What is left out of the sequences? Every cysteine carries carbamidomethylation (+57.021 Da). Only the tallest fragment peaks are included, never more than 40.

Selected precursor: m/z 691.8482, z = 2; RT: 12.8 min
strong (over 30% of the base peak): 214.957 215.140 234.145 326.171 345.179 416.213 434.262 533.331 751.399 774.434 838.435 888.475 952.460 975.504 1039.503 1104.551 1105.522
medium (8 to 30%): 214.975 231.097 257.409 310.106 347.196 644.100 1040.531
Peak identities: y2 234.145 | y3 434.262 | y4 533.331 | y6 751.399 | y7 838.435 | y9 1039.503 | b2 215.140 | y7-CH4SO 774.434 | y8-CH4SO 888.475 | y10-CH4SO 1104.551 | b3-H2O 326.171 | internal-TE 231.097
Suggested sequence: LTESNSAM(ox)VK(lac)SK
ID confidence: 0.75
Measured neutral mass: 1381.682 Da

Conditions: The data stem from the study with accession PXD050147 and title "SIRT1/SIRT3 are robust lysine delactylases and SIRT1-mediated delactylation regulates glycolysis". Sample source (organism): Homo sapiens. For digestion, trypsin was used. These are HCD spectra acquired on Q Exactive HF.